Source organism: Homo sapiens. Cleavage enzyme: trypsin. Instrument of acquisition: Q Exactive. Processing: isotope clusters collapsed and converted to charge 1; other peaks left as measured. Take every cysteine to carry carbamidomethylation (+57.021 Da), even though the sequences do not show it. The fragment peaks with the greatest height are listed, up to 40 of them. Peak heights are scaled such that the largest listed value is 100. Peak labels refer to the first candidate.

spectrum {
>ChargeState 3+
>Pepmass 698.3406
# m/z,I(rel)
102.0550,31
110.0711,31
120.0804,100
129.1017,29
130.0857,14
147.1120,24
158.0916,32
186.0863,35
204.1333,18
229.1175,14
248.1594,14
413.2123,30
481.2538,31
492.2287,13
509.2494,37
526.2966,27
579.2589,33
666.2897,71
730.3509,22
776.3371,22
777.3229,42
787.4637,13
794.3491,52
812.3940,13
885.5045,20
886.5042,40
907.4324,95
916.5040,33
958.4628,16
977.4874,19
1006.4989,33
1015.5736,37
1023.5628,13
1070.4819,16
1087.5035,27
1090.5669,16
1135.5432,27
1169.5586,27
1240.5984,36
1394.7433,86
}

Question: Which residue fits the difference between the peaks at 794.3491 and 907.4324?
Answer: Gap: 113.0833 | Match: leucine or isoleucine (L/I) | Residue mass: 113.0841

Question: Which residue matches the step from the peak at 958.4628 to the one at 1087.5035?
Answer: For a gap of 129.0407, the match is glutamate (E), with residue mass 129.0426.

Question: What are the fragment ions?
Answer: y1 = 147.1120 | y2 = 248.1594 | y4 = 492.2287 | y5 = 579.2589 | y6 = 666.2897 | y7 = 794.3491 | y8 = 907.4324 | y9 = 1006.4989 | y10 = 1135.5432 | b2 = 186.0863 | b4 = 413.2123 | b5 = 526.2966 | b7 = 730.3509 | b9 = 958.4628 | b10 = 1087.5035 | y1-H2O = 129.1017 | y1-NH3 = 130.0857 | y7-H2O = 776.3371 | y7-NH3 = 777.3229 | b8-NH3 = 812.3940 | b10-NH3 = 1070.4819 | a2 = 158.0916 | int(VE) = 229.1175 | imm(E) = 102.0550

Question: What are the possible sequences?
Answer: NALNIGM[Oxidation]VEEVLQSSDETK
Est. probability: 0.99
Other contenders: none close